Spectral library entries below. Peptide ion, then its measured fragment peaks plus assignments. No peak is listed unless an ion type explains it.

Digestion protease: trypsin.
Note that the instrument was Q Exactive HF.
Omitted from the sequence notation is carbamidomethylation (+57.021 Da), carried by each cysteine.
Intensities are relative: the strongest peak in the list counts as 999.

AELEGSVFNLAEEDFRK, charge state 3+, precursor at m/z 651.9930
147.113 : 403 y_1; 173.092 : 662 a_2; 201.087 : 999 b_2; 274.104 : 43 int(EGS);
300.155 : 103 int(LEG); 314.170 : 128 b_3; 330.129 : 221 int(AEE); 443.213 : 100 b_4;
450.283 : 119 y_3; 694.350 : 116 y_5; 756.376 : 198 y_13^2+; 820.901 : 88 y_14^2+;
823.397 : 134 y_6; 894.430 : 218 y_7; 1007.514 : 125 y_8; 1121.558 : 166 y_9;
1268.622 : 189 y_10
Estimated probability: 99%

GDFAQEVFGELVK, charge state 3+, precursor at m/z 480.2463
101.071 : 106 immonium Q; 120.081 : 999 immonium F; 130.086 : 73 y_1-NH3; 147.113 : 145 y_1;
173.056 : 102 b_2; 187.071 : 76 int(GE); 191.118 : 43 int(FA-CO); 200.103 : 75 int(AQ);
205.097 : 55 int(FG); 219.113 : 47 int(FA); 246.181 : 86 y_2; 258.108 : 48 int(QE);
300.155 : 86 int(GEL); 320.123 : 111 b_3; 329.146 : 19 int(AQE); 334.139 : 140 int(DFA);
346.702 : 46 y_6^2+; 357.176 : 14 int(QEV); 359.265 : 41 y_3; 391.161 : 53 b_4;
433.206 : 21 int(EVFG); 447.224 : 61 int(FGEL); 476.213 : 20 int(FAQE); 515.781 : 17 y_9-H2O^2+;
519.218 : 19 b_5; 545.329 : 203 y_5; 630.249 : 16 b_6-H2O; 648.259 : 25 b_6;
692.397 : 268 y_6; 747.336 : 15 b_7; 791.464 : 42 y_7
Estimated probability: 99%